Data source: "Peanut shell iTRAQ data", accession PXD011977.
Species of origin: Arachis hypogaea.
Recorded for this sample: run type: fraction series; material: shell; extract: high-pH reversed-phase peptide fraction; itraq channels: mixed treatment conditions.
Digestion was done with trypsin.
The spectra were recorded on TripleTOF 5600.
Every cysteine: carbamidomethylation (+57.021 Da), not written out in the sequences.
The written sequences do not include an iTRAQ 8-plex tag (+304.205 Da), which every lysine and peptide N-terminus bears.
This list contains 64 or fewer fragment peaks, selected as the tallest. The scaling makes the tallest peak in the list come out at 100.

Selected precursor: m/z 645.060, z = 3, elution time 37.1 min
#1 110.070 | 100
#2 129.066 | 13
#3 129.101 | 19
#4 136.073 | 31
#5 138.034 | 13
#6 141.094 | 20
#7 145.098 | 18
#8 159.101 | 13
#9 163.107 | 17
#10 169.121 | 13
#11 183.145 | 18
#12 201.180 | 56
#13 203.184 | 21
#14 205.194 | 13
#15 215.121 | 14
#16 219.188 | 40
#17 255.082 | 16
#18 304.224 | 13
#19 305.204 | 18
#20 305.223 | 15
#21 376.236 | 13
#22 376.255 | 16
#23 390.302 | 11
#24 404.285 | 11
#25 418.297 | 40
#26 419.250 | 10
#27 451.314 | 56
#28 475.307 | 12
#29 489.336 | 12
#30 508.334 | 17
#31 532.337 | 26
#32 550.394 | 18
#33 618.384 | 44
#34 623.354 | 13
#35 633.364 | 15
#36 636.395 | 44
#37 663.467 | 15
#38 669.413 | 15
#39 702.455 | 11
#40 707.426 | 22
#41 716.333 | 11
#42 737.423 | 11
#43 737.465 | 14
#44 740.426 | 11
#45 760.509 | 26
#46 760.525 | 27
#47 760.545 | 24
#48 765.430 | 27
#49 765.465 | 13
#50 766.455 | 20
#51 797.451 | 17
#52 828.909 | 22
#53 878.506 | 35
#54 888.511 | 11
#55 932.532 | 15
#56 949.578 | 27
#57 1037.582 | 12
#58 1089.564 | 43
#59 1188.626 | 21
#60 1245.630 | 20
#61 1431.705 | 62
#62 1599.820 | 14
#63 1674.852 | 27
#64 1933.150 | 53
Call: IAEFLASHPLVK
Estimated probability: 99%
Lower-ranked matches: -
Modifications: only the fixed ones
Molecular formula: C77[13C]14H149N21[15N]2O22
Calculated monoisotopic mass: 1932.1658 Da
Intensity explained: 26%
Bond coverage: 9 of 11
Organism: Arachis hypogaea
Observed mass: 1932.158 Da
Assigned peaks: 110.070: immonium H, 390.302: a1, 418.297: b1, 451.314: y1, 489.336: b2, 550.394: y2, 618.384: b3, 663.467: y3, 760.525: y4, 765.430: b4, 949.578: b6